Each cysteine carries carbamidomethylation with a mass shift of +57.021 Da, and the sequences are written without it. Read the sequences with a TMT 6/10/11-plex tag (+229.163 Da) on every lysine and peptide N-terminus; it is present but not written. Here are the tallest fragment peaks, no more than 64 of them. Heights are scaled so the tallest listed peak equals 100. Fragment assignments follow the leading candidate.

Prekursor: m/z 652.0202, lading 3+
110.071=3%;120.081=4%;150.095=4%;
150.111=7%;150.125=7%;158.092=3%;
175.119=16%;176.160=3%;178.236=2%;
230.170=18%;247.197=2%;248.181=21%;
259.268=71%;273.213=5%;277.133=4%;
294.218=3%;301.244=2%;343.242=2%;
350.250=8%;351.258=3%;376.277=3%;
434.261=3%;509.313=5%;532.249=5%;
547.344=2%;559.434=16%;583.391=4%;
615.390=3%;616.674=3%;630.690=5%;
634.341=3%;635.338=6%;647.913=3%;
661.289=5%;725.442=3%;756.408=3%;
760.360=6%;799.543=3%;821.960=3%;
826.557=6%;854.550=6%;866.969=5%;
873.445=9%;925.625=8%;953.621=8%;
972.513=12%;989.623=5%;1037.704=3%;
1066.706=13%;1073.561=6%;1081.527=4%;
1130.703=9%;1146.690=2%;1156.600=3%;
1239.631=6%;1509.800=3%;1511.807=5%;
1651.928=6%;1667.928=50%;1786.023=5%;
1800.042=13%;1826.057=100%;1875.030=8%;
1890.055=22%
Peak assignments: y1 175.12; y4 532.25; y5 661.29; y6 760.36; y7 873.45; y8 972.51; y9 1073.56; b1 2+ 294.22; y1-NH3 158.09; y10-CH4SO 1156.60; b6-CH4SO 1130.70; a1 559.43; p-CH4SO 3+ 630.69; tag ion 230.17
First choice: KM(ox)M(ox)TVIVENQDR (0.90)
Theoretical neutral mass: 1953.0429 Da
Intensity explained: 20%
Bond coverage: 8 of 11
Protein match: Calcium-transporting ATPase (yloB, O34431)
Species: Bacillus subtilis
Measured neutral mass: 1953.039 Da
Residues the ladder does not order: N9-D11

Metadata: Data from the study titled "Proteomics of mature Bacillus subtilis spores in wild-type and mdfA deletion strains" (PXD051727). This one is from Bacillus subtilis PY79. Experimental condition: strain: PY79; material: mature spores; extract: high pH reversed-phase peptide fraction; fraction: 6. Protein cleavage by trypsin. Measured on Orbitrap Fusion.